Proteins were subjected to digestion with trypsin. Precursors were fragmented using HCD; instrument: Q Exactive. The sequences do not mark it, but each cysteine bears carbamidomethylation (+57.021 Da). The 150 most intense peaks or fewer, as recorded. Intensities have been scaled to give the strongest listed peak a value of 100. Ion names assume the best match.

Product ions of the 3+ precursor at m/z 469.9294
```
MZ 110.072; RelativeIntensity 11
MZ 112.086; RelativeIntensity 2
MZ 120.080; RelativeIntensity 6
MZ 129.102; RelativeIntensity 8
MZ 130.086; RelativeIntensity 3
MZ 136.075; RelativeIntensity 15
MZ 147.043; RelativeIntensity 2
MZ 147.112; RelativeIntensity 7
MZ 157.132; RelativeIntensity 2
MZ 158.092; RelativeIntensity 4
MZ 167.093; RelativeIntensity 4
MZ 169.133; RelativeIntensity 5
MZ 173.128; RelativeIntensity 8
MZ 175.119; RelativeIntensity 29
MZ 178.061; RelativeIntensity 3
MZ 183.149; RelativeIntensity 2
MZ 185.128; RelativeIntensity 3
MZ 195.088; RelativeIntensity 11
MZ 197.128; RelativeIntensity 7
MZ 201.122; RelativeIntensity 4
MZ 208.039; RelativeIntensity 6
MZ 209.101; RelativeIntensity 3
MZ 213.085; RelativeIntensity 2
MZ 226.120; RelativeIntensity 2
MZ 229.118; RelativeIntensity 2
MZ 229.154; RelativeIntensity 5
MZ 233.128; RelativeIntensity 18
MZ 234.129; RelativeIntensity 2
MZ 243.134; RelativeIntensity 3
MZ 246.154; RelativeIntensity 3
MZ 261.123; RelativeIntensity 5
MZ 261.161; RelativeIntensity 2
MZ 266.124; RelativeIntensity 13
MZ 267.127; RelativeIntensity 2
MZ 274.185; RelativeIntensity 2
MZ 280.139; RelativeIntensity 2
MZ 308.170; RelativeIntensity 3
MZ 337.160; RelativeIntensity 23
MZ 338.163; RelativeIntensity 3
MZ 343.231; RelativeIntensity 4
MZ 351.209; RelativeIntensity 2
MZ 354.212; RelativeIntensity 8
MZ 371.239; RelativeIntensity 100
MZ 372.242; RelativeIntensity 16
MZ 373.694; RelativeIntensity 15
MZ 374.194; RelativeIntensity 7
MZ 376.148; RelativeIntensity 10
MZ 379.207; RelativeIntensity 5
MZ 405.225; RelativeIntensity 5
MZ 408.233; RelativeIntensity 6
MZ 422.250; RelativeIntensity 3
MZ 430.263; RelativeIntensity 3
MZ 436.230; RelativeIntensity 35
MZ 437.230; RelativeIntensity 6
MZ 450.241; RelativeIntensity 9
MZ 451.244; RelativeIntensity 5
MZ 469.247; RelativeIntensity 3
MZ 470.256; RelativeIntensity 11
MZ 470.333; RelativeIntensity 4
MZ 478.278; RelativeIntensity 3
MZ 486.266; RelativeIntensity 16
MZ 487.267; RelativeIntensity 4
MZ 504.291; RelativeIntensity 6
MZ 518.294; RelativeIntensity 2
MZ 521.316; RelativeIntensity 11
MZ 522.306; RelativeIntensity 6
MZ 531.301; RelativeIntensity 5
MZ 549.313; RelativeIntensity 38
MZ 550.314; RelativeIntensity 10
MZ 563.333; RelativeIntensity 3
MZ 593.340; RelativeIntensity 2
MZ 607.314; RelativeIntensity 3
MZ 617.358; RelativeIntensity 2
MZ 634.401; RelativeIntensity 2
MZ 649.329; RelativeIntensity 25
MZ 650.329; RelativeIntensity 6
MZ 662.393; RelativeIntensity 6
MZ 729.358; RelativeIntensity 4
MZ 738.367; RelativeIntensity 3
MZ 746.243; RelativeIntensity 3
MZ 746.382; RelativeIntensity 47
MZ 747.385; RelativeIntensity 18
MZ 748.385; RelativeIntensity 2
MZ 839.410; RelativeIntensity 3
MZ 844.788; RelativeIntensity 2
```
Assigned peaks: 110.072 immonium H | 112.086 immonium R-NH3 | 136.075 immonium Y | 158.092 y1-NH3 | 167.093 a2 | 169.133 internal-PV-CO | 175.119 y1 | 195.088 b2 | 197.128 internal-PV | 209.101 internal-HA | 213.085 internal-DP | 233.128 internal-PY-CO | 234.129 internal-PY-CO iso1 | 261.123 internal-PY | 266.124 b3 | 267.127 b3 iso1 | 274.185 y2 | 280.139 internal-HAA | 337.160 b4 | 338.163 b4 iso1 | 354.212 y3-NH3 | 371.239 y3 | 372.242 y3 iso1 | 373.694 y6²⁺ | 374.194 y6²⁺ iso1 | 376.148 internal-PYD | 379.207 internal-HAAV | 408.233 a5 | 436.230 b5 | 437.230 b5 iso1 | 486.266 y4 | 487.267 y4 iso1 | 521.316 a6 | 531.301 b6-H2O | 549.313 b6 | 550.314 b6 iso1 | 634.401 a7 | 649.329 y5 | 650.329 y5 iso1 | 662.393 b7 | 729.358 y6-NH3 | 746.382 y6 | 747.385 y6 iso1 | 748.385 y6 iso2
What it could be:
1. GHAAVLLPYDPVR, 0.99
Modifications: none
Calculated monoisotopic mass: 1406.7670 Da
Explained intensity: 78%
Bonds covered: 11 of 12
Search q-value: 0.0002
Measured neutral mass: 1406.766 Da